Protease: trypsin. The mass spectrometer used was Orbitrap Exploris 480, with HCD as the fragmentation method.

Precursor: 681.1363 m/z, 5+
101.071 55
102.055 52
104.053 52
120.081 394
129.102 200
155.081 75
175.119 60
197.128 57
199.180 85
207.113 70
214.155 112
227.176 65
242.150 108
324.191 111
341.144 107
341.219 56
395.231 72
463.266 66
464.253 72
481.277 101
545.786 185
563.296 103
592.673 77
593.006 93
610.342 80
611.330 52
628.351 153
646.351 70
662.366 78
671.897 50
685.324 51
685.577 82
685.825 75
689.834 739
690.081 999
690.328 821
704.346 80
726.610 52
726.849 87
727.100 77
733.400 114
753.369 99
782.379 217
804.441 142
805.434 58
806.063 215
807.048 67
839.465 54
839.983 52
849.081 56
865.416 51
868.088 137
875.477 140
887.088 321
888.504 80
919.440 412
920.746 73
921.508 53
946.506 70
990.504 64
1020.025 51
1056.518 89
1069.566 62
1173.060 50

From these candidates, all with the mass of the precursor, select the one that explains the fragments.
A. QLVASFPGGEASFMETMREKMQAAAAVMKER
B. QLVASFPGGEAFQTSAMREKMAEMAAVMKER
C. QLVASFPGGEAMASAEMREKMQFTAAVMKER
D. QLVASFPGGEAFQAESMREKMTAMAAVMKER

Option: A; peptide: QLVASFPGGEASFMETMREKMQAAAAVMKER. Matched b and y ions: 20 for A, 15 for B, 15 for C and 15 for D.

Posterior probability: 99%
Matched peaks: 101.07 (a1), 102.06 (Imm-E), 104.05 (Imm-M), 120.08 (Imm-F), 155.08 (internal PG), 175.12 (y1), 214.16 (a2), 242.15 (b2), 324.19 (b3-NH3), 341.14 (internal PGGE), 341.22 (b3), 395.23 (b4-NH3), 481.28 (b5-H2O), 563.30 (y4), 628.35 (b6-H2O), 646.35 (b6), 662.37 (y5), 704.35 (y18^3), 733.40 (y6), 753.37 (y19^3), 782.38 (y20^3), 804.44 (y7), 806.06 (y21^3), 849.08 (y22^3), 868.09 (y23^3), 875.48 (y8), 887.09 (y24^3), 919.44 (y25^3), 946.51 (y9), 990.50 (y17^2), 1173.06 (y20^2)